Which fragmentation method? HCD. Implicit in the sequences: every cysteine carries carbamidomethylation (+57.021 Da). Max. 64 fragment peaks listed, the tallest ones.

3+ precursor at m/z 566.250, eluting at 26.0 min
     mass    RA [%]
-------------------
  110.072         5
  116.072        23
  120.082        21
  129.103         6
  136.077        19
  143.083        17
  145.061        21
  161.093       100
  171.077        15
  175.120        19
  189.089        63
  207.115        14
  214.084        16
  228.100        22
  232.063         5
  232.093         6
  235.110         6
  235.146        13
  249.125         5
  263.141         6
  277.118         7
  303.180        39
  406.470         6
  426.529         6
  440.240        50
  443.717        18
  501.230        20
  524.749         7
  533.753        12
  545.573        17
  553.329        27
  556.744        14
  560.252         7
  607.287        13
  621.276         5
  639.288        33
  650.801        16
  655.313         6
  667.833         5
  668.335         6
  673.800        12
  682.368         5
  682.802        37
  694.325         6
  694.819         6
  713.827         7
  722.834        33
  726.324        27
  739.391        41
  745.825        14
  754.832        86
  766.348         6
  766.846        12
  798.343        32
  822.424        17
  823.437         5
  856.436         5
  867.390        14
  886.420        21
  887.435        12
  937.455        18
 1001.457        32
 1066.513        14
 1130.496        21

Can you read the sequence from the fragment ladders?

Since the precursor at m/z 566.250 has charge 3+, its neutral mass is 1695.728 Da.

Series: y; read from: C-terminus; start: water plus a proton (19.018):
y1 175.120: +156.102 = R
y2 303.180: +128.060 = Q
y3 440.240: +137.060 = H
y4 553.329: +113.089 = L/I
y5 682.368: +129.039 = E
y6 739.391: +57.023 = G
y7 886.420: +147.029 = M(+15.99)
y8 1001.457: +115.037 = D
y9 1130.496: +129.039 = E
Gap between the last y ion and the whole peptide (MH+): 566.24 = an open gap

That gives [566.24]EDM(ox)GELHQR; these steps do not settle the rest. Any L could be I.

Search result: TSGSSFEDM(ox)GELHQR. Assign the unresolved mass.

- TSGSSF: calculated 566.234, observed 566.24
The peptide's calculated mass is 1695.716 Da.

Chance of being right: 0.99
Annotated peaks:
110.072 H immonium
120.082 F immonium
145.061 int(SG)
161.093 a2
171.077 b2-H2O
175.120 y1
189.089 b2
207.115 int(SF-CO)
214.084 int(SGS-H2O)
228.100 b3-H2O
232.093 int(SGS)
235.110 int(SF)
249.125 int(FE-CO)
277.118 int(FE)
303.180 y2
440.240 y3
443.717 y7++
501.230 y8++
553.329 y4
556.744 y9-H2O++
560.252 p-H2O+++
607.287 y10-CH4SO++
639.288 y10++
650.801 y11-CH4SO++
673.800 y11-H2O++
682.368 y5
682.802 y11++
694.325 y12-CH4SO++
722.834 y13-CH4SO++
726.324 y12++
739.391 y6
745.825 y13-H2O++
754.832 y13++
766.348 y14-CH4SO++
798.343 y14++
822.424 y7-CH4SO
886.420 y7
937.455 y8-CH4SO
1001.457 y8
1130.496 y9